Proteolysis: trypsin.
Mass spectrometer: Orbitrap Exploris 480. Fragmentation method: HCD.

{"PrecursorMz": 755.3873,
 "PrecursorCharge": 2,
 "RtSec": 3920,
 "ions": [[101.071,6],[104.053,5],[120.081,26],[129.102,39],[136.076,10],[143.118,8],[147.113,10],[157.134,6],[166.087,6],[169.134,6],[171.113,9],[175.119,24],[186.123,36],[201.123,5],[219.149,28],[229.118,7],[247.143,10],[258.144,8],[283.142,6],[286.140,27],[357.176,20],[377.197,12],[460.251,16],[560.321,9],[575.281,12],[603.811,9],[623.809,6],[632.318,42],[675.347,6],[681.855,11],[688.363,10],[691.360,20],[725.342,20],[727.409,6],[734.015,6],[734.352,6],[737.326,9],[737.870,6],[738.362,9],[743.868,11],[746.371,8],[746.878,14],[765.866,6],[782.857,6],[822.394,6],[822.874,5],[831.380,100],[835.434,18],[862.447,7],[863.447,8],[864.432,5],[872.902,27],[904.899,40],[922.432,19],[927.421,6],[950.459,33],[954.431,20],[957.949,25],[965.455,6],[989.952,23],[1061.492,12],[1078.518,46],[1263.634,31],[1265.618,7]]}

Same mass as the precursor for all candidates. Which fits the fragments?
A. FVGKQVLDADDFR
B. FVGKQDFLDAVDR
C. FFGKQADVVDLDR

Answer B: FVGKQDFLDAVDR. Matched b and y ions per candidate: 9 for A, 14 for B and 2 for C.

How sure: 0.99
Peak labels:
- y9, 1078.518
- y11^2, 632.318
- y8, 950.459
- y11, 1263.634
- a2, 219.149
- imm. F, 120.081
- y1, 175.119
- y7, 835.434
- y4, 460.251
- p-17^2, 746.878
- y9-17, 1061.492
- y5, 575.281
- y12^2, 681.855
- y6, 688.363
- b2, 247.143
- y10^2, 603.811
- b5, 560.321
- imm. Q, 101.071
- b6, 675.347
- y11-17^2, 623.809
Likely co-fragmented peptide: DGIAVM[+15.9949]PDADRGAELTGSDMAR/3 at m/z 755.35, with b3 286.140, b4 357.176, y3 377.197, y7 737.326